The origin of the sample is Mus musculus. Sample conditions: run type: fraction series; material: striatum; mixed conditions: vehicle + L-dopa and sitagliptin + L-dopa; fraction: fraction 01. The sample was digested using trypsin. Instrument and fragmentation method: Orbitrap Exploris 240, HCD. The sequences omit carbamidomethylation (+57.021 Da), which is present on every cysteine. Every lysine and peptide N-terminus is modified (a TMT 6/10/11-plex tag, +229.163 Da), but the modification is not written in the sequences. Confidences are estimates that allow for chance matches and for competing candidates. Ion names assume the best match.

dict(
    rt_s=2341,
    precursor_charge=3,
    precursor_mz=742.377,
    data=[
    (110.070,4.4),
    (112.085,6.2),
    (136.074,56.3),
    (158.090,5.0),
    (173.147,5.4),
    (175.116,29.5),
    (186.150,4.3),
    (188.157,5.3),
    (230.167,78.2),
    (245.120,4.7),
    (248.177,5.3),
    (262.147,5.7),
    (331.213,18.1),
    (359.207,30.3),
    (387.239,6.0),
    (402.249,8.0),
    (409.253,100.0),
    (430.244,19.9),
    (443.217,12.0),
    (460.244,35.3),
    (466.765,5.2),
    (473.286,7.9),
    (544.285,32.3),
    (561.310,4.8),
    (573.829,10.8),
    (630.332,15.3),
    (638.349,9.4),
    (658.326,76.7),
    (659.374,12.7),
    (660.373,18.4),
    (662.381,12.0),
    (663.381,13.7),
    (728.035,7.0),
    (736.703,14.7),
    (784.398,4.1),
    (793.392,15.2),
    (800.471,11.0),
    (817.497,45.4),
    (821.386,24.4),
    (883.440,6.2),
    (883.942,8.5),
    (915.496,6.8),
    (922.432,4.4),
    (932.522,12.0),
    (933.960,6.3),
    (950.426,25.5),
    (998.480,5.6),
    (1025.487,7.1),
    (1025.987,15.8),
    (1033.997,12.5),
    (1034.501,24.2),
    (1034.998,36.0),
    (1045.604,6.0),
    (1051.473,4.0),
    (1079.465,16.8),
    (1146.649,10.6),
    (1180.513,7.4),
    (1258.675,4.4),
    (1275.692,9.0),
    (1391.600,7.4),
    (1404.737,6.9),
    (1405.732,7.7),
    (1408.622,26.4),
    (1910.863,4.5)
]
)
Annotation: 175.116: y1 +R, 262.147: y2 +S, 460.244: y4 +PT, 817.497: y5 +K, 409.253: y5 2+, 932.522: y6 +D, 466.765: y6 2+, 1045.604: y7 +L, 1146.649: y8 +T, 573.829: y8 2+, 1275.692: y9 +E, 638.349: y9 2+, 1404.737: y10 +E, 784.398: y11 2+ +Y, 933.960: y14 2+ +ANN, 359.207: b1 +E, 430.244: b2 +A, 544.285: b3 +N, 658.326: b4 +N, 821.386: b5 +Y, 950.426: b6 +E, 1079.465: b7 +E, 1180.513: b8 +T, 1408.622: b10 +LD, 883.440: b11 2+ +K, 158.090: y1-NH3, 245.120: y2-NH3, 443.217: y4-NH3, 800.471: y5-NH3, 915.496: y6-NH3, 1258.675: y9-NH3, 1391.600: b10-NH3, 331.213: a1, 402.249: a2, 630.332: a4, 793.392: a5, 922.432: a6, 1051.473: a7, 736.703: precursor-NH3 3+, 473.286: int(DK), 112.085: imm(R-NH3), 136.074: imm(Y), 230.167: intact tag, 883.942: b11 2+ iso1, 1405.732: y10 iso1
Candidate: EANNYEETLDKPTSR
Confidence: firm
Monoisotopic mass: 2224.1377 Da
Share of listed intensity explained: 81%
Bonds covered: 13 of 14
Protein match: Secretogranin-3 (Scg3, P47867)
Position in protein: 207-221
Species: Mus musculus
Observed mass: 2224.109 Da
Order taken from the database: P12-T13